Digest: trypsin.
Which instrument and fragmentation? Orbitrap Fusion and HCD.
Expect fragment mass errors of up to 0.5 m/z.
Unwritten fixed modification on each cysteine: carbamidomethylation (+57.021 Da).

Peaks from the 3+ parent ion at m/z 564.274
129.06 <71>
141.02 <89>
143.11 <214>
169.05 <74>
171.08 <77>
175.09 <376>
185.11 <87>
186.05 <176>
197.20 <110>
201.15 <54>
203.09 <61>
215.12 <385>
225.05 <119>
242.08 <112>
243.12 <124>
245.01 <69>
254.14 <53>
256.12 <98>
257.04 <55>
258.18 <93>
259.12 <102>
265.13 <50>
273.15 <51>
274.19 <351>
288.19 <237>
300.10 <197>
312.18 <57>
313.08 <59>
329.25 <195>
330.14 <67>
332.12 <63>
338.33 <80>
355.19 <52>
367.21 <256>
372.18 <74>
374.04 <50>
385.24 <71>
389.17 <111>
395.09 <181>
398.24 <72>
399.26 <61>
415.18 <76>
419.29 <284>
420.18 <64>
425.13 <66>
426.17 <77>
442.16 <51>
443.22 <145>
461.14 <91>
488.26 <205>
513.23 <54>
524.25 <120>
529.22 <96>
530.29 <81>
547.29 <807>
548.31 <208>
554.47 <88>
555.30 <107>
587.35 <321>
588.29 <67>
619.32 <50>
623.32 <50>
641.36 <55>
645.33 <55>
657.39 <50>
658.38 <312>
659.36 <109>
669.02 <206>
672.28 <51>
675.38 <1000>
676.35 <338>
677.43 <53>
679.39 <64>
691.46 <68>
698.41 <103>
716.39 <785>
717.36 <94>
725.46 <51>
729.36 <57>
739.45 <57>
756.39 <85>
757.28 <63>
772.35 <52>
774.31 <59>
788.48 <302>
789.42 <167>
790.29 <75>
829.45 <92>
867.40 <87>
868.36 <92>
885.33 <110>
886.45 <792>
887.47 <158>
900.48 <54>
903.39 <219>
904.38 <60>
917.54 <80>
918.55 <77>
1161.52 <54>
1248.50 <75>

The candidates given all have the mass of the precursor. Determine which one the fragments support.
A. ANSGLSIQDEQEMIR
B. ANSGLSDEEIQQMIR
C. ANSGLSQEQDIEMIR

Candidate B: ANSGLSDEEIQQMIR. Matched fragment ions of the b and y series: 17 for A, 21 for B and 15 for C.

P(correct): 0.99
Labelled peaks: 175.09 is y1; 288.19 is y2; 419.29 is y3; 547.29 is y4; 274.19 is y4++; 675.38 is y5; 338.33 is y5++; 788.48 is y6; 917.54 is y7; 524.25 is y8++; 1161.52 is y9; 1248.50 is y10; 186.05 is b2; 273.15 is b3; 443.22 is b5; 645.33 is b7; 774.31 is b8; 903.39 is b9; 529.22 is y4-H2O; 657.39 is y5-H2O; 658.38 is y5-NH3; 900.48 is y7-NH3; 169.05 is b2-NH3; 256.12 is b3-NH3; 312.18 is b4-H2O; 313.08 is b4-NH3; 426.17 is b5-NH3; 513.23 is b6-NH3; 885.33 is b9-H2O; 420.18 is y3 isotope; 548.31 is y4 isotope; 659.36 is y5-NH3 isotope; 676.35 is y5 isotope; 789.42 is y6 isotope; 904.38 is b9 isotope